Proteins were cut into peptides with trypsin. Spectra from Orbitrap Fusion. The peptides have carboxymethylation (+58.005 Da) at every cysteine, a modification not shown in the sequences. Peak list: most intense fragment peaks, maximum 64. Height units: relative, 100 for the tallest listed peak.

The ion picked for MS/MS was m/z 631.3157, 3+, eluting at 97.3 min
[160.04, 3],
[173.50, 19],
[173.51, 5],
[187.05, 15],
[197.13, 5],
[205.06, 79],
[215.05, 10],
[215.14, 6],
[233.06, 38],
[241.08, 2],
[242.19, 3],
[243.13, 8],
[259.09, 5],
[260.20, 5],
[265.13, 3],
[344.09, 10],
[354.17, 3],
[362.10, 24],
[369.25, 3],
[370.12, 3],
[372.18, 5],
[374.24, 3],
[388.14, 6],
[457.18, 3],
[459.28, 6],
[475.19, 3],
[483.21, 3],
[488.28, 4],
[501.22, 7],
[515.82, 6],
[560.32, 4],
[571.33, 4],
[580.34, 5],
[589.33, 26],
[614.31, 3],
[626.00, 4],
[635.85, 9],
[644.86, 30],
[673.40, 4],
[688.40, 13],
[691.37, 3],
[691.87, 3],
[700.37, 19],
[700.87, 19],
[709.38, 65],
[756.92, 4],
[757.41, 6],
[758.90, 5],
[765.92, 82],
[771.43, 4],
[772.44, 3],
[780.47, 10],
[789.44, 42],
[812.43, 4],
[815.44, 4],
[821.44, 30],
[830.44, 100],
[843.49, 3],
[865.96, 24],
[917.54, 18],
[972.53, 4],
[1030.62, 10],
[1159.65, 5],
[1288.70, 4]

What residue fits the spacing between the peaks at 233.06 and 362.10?
The two peaks differ by 129.04; this matches glutamate (E), residue mass 129.04.

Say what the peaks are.
y2 (260.20), y3 (374.24), y4 (488.28), y5 (589.33), y6 (688.40), y7 (789.44), y8 (917.54), y8++ (459.28), y9 (1030.62), y9++ (515.82), y10++ (580.34), y11 (1288.70), y11++ (644.86), y12++ (709.38), y13++ (765.92), y14++ (830.44), y15++ (865.96), b2 (233.06), b3 (362.10), b4 (475.19), y2-H2O (242.19), y7-H2O (771.43), y11-H2O++ (635.85), y12-H2O++ (700.37), y12-NH3++ (700.87), y13-H2O++ (756.92), y13-NH3++ (757.41), y14-H2O++ (821.44), b2-H2O (215.05), b3-H2O (344.09), b4-H2O (457.18), a2 (205.06), EL-CO internal (215.14), EE-H2O internal (241.08), EL internal (243.13), EE internal (259.09), ELE-H2O internal (354.17), EEE-H2O internal (370.12), ELE internal (372.18), EEE internal (388.14), ELEE internal (501.22)

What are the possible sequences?
CAELEEELKTVTNNLK - near certain, 99%

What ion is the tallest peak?
m/z 830.44 is labelled y14++, which refers to the last 14 residues (ELEEELKTVTNNLK), charge 2+.

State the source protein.
Tropomyosin alpha-1 chain (TPM1, P42639), residues 190 to 205 (not unique: other genes encoding it, 5).

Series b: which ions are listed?
b2, b3 and b4.

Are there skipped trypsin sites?
The sequence shows 1: after K9.